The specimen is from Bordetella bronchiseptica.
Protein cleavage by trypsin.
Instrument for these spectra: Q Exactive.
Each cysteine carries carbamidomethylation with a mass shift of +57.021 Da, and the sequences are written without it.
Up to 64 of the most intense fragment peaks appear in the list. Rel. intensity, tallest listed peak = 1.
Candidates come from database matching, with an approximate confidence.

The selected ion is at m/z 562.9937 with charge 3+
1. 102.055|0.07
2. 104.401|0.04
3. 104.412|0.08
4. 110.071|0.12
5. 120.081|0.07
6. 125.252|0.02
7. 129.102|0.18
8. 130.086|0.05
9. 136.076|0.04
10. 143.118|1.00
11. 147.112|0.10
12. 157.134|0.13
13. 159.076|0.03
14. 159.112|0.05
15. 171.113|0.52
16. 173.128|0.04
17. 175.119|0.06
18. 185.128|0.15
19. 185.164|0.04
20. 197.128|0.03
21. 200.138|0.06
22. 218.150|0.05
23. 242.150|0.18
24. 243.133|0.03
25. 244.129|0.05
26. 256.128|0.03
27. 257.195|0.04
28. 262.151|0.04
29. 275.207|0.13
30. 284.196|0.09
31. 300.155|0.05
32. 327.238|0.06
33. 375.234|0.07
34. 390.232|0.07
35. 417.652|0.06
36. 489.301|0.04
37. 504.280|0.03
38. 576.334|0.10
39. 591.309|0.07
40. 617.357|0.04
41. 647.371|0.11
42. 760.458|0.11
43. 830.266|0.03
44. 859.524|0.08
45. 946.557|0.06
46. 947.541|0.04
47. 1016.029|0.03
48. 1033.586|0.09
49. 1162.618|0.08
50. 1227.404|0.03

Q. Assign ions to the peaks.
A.
| m/z | ion |
|---|---|
| 147.112 | y(1) |
| 275.207 | y(2) |
| 390.232 | y(3) |
| 489.301 | y(4) |
| 576.334 | y(5) |
| 647.371 | y(6) |
| 760.458 | y(7) |
| 859.524 | y(8) |
| 946.557 | y(9) |
| 1033.586 | y(10) |
| 171.113 | b(2) |
| 284.196 | b(3) |
| 129.102 | y(1)-H2O |
| 130.086 | y(1)-NH3 |
| 257.195 | y(2)-H2O |
| 143.118 | a(2) |
| 157.134 | internal LA-CO |
| 159.076 | internal AS |
| 185.128 | internal LA |
| 242.150 | internal LAG |
| 243.133 | internal LE |
| 244.129 | internal DK |
| 300.155 | internal GLE |
| 102.055 | Imm-E |

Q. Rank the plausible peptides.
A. AVLAGLESSVLASVDKK (almost certain)

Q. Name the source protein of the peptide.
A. DNA-binding protein HU (hup, A0ABR4R8P5), residues 74 to 90.